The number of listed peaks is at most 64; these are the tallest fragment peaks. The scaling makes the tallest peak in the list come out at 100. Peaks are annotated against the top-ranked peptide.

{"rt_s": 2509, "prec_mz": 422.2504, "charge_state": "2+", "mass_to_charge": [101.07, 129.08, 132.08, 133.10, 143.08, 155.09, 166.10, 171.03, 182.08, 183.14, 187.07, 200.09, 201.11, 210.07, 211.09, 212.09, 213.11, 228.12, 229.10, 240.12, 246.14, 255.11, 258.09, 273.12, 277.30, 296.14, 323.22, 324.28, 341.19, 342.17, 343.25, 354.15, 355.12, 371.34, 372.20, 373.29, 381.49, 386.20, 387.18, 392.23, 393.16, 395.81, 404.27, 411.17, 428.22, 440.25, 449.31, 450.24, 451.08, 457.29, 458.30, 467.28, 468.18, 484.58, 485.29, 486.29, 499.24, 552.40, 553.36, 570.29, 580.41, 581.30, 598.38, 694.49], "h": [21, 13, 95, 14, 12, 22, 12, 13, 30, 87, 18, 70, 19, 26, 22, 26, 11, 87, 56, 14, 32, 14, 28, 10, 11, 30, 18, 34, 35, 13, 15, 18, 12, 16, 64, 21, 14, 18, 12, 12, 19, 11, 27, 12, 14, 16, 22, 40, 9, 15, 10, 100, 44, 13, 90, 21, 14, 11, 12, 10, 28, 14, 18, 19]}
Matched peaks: {"y1 +L": 132.08, "y2 +N": 246.14, "b2 +QV": 228.12, "b3 +I": 341.19, "b4 +S": 428.22, "b5 +G": 485.29, "b6 +L": 598.38, "b2-H2O": 210.07, "b3-H2O": 323.22, "b4-NH3": 411.17, "b5-H2O": 467.28, "a1": 101.07, "a2": 200.09}
Candidate: QVISGLNL (confident, 99%)
Modified residues: none; Formula: C37H66N10O12; Calculated mass: 842.4862 Da; Intensity explained: 37%; Source protein: L-lactate dehydrogenase (ldh, B8I648); Residues: 309-316; Protein's organism: Ruminiclostridium cellulolyticum; Measured neutral mass: 842.486 Da; Residues whose order the peaks leave open: Q1-V2

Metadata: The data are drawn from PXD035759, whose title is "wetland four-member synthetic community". Conditions of this sample: organism: Ruminiclostridium cellulolyticum + Desulfovibrio vulgaris + Methanospirillum hungatei + Methanosaeta concilii; strain: H10 + Hildenborough + JF-1 + GP6; material: cells (quad-culture cell pellet); medium: modified VM medium with 10 g/L cellulose. enzyme=trypsin. The mass spectrometer used was LTQ Orbitrap Elite, with HCD as the fragmentation method. Fragment masses are of low resolution, good to about 0.5 m/z.